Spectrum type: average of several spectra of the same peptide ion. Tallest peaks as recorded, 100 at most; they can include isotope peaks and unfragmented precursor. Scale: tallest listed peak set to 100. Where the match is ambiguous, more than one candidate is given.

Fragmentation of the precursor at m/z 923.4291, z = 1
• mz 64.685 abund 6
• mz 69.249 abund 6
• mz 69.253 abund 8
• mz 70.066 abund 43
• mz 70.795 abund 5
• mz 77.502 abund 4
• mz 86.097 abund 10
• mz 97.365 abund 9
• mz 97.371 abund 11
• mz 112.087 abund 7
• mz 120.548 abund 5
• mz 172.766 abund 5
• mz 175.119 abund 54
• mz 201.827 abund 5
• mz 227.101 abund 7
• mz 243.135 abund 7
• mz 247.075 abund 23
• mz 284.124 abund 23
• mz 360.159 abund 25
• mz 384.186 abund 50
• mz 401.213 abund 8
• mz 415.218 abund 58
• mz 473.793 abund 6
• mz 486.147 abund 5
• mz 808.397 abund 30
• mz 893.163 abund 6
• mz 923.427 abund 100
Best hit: DMLYPER - 99%
Elemental formula: C40H62N10O13S | Calculated mass: 922.4219 Da | Explained intensity: 58% | Residues whose order the peaks leave open: P5-E6
Peak labels: 70.066 = P immonium, 86.097 = L/I immonium, 112.087 = R-NH3 immonium, 175.119 = y1, 227.101 = internal PE, 247.075 = b2, 360.159 = b3, 401.213 = y3, 808.397 = y6, 923.427 = parent

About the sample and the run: In terms of species, the sample is from Escherichia coli. The method of fragmentation was HCD.